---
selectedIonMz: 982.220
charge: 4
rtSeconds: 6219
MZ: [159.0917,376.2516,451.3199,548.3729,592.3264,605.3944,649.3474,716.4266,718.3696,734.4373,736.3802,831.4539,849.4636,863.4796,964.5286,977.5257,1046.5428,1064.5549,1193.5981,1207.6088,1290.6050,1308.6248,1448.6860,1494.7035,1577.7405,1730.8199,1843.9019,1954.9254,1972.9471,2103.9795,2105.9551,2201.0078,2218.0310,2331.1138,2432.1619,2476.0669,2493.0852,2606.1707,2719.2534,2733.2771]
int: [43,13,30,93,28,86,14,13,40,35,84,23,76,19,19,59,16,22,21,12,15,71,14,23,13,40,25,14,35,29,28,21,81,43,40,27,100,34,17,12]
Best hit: (tmtpro)-ATDGSLQSEDWTLNMEIC(cam)DIINETEEGPK(tmtpro) with a sodium ion in place of a proton (+21.982 Da); the site is not settled
Posterior probability: 90%
Other possibilities: nothing close
Protein: Target of myb1 like 2 membrane trafficking protein (Tom1l2, A0A8I5ZP70) | Position in protein: 20-48 | Organism: Rattus norvegicus | Observed mass: 3924.851 Da
Peak assignments:
- 451.3199: y1
- 548.3729: y2
- 605.3944: y3
- 734.4373: y4
- 863.4796: y5
- 964.5286: y6
- 1207.6088: y8
- 1730.8199: y12
- 1843.9019: y13
- 1972.9471: y14
- 2103.9795: y15
- 2218.0310: y16
- 2331.1138: y17
- 2432.1619: y18
- 2733.2771: y20
- 376.2516: b1
- 592.3264: b3
- 649.3474: b4
- 736.3802: b5
- 849.4636: b6
- 977.5257: b7
- 1064.5549: b8
- 1193.5981: b9
- 1308.6248: b10
- 1494.7035: b11
- 2493.0852: b19
- 2606.1707: b20
- 2719.2534: b21
- 716.4266: y4-H2O
- 1954.9254: y14-H2O
- 2201.0078: y16-NH3
- 718.3696: b5-H2O
- 831.4539: b6-H2O
- 1046.5428: b8-H2O
- 1290.6050: b10-H2O
- 1577.7405: b12-H2O
- 2476.0669: b19-NH3
- 159.0917: immonium W

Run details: The sample under study is from Rattus norvegicus. Experimental condition: material: hippocampus; time: young adult (8 weeks old at start); tmt mix: ethanol gavage and water gavage rats; fraction: 14. Proteins were digested with trypsin. Analysis was carried out on Q Exactive HF.